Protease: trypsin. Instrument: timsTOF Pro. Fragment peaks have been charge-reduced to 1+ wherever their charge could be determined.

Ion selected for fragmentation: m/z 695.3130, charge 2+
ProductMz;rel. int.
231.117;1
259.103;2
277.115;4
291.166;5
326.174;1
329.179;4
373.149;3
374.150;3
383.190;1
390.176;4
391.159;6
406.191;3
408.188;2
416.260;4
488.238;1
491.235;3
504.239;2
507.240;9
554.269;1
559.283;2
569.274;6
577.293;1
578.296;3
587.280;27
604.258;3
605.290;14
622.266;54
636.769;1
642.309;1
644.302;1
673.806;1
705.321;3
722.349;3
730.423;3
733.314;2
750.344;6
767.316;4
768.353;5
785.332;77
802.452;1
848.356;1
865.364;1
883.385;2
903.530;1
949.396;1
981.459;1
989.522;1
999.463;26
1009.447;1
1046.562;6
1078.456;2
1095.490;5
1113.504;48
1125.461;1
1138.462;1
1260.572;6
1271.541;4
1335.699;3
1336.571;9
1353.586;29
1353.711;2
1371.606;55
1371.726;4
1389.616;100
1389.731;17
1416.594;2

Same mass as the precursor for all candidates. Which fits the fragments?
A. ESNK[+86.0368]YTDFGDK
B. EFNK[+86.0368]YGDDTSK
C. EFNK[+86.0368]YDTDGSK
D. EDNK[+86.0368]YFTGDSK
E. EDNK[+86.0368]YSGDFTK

C fits best. The number of matched b and y ions is 3 for A, 9 for B, 13 for C, 5 for D and 2 for E.

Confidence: probable, 90%
Ion assignments:
b2-H2O	259.103
b2	277.115
y3	291.166
internal-NK[+86.0368]	329.179
b3-H2O	373.149
b3	391.159
y4	406.191
y8-H2O^2	491.235
y5	507.240
a4	577.293
b4-H2O	587.280
y6-H2O	604.258
b4	605.290
y6	622.266
b5-H2O	750.344
y7-H2O	767.316
b5	768.353
y7	785.332
b6-H2O	865.364
b6	883.385
y8-H2O	981.459
y8	999.463
y9-H2O	1095.490
y9	1113.504
b9-H2O	1138.462
y10	1260.572
prec	1389.616